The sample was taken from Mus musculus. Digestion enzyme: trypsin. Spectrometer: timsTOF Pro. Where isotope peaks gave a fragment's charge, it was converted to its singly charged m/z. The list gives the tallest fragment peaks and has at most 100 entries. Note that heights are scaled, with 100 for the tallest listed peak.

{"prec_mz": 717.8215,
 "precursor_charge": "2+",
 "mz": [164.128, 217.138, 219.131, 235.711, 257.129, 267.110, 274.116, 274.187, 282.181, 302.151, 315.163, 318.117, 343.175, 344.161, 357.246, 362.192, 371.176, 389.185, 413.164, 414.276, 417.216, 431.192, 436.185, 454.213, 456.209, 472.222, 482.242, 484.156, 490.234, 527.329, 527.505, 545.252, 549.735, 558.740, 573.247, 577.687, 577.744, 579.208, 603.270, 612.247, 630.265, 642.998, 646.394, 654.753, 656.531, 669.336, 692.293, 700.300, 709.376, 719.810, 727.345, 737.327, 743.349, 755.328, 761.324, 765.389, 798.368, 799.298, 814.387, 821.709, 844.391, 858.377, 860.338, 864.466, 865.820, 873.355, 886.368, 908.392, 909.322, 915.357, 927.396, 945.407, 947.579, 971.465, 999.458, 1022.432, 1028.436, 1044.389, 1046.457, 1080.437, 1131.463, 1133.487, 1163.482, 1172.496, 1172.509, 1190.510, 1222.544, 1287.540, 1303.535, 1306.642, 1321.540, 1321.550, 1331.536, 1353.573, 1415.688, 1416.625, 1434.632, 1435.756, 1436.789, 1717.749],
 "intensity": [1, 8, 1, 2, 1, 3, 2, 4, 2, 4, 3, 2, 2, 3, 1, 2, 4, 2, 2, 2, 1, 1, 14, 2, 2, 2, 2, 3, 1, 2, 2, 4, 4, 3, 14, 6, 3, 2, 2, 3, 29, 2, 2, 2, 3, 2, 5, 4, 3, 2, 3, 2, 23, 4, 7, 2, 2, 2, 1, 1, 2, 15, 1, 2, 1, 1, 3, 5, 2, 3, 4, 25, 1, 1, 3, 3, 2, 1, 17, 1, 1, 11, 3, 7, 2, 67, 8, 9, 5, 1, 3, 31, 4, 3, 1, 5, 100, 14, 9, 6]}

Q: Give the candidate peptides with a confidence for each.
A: LMGSTSDLGHC[+57.0215]EK [99%]

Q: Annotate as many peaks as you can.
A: 1434.632 parent, 1190.510 y11, 1321.550 y12, 630.265 y5, 945.407 y8, 743.349 y6, 1046.457 y9, 858.377 y7, 573.247 y4, 436.185 y3, 1133.487 y10, 217.138 a2, 1172.496 y11-H2O, 1303.535 y12-H2O, 692.293 b7, 302.151 b3, 371.176 b4-H2O, 927.396 y8-H2O, 612.247 y5-H2O, 558.740 y10-NH3++, 999.458 b10, 472.222 b5-H2O, 389.185 b4, 844.391 b9-H2O, 1028.436 y9-H2O, 490.234 b5, 971.465 a10

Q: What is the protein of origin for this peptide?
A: Bifunctional phosphoribosylaminoimidazole carboxylase/phosphoribosylaminoimidazole succinocarboxamide synthetase (Paics, Q9DCL9), residues 271 to 283.

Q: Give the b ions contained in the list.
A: b3, b4, b5, b7 and b10.

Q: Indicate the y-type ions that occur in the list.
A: y3, y4, y5, y6, y7, y8, y9, y10, y11 and y12.

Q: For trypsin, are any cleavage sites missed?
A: None.